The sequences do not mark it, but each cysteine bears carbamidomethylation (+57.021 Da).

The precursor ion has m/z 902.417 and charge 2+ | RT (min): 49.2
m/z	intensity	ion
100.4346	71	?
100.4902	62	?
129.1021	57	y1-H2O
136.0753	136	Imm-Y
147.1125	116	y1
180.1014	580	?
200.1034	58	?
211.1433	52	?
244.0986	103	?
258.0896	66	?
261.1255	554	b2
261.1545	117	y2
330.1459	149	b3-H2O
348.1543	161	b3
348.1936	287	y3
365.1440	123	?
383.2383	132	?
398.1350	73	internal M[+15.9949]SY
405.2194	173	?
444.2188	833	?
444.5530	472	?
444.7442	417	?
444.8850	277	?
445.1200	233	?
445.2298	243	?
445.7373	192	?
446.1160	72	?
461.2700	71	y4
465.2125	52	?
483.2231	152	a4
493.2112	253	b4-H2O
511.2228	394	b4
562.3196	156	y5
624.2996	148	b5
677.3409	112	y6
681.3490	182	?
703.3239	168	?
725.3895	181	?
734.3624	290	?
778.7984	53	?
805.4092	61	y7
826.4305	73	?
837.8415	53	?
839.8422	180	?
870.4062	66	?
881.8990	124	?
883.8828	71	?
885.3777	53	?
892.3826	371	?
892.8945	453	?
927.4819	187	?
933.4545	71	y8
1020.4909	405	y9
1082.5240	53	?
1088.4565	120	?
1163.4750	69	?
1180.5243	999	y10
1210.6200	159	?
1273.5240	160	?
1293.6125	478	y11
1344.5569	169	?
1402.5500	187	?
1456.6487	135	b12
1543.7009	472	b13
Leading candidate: IM[+15.9949]SYICSQQDTLSNK 99%
Modified residues: oxidation on M2
Formula: C74H122N20O28S2
Matched intensity: 42%
Bonds covered: 13 of 14
Protein match: Alpha-fetoprotein (AFP, P02771)
Position in protein: 284-298
Neutral mass: 1802.819 Da
Residues whose order the peaks leave open: I1-M2

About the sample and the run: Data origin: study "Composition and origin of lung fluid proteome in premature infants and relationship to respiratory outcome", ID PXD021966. In terms of species, the sample is from Homo sapiens. The sample: material: tracheal aspirate; clinical group: intubated premature infant with lung injury. Protease for the digest: trypsin. Instrument: Q Exactive; fragmentation: HCD.